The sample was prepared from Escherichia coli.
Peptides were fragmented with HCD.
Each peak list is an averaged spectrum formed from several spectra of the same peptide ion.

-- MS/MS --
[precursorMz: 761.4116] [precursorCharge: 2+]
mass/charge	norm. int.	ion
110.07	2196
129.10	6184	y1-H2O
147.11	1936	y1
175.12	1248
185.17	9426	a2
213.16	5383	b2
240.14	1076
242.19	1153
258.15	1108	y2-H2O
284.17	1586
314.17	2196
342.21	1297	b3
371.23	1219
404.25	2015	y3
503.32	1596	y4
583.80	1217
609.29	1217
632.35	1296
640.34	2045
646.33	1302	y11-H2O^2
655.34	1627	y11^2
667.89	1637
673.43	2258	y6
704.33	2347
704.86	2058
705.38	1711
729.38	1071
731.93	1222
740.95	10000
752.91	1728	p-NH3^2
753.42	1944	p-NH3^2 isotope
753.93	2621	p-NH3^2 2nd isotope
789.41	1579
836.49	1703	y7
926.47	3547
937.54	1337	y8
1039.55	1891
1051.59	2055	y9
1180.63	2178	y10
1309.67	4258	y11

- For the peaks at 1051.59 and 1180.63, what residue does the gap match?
  It works out to 129.04, which fits glutamate (E) (residue mass 129.04).

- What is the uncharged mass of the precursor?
  In daltons, 1520.809, from (m/z − 1.00728) × 2.

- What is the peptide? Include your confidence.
  IVEENTYGIVKEK 99%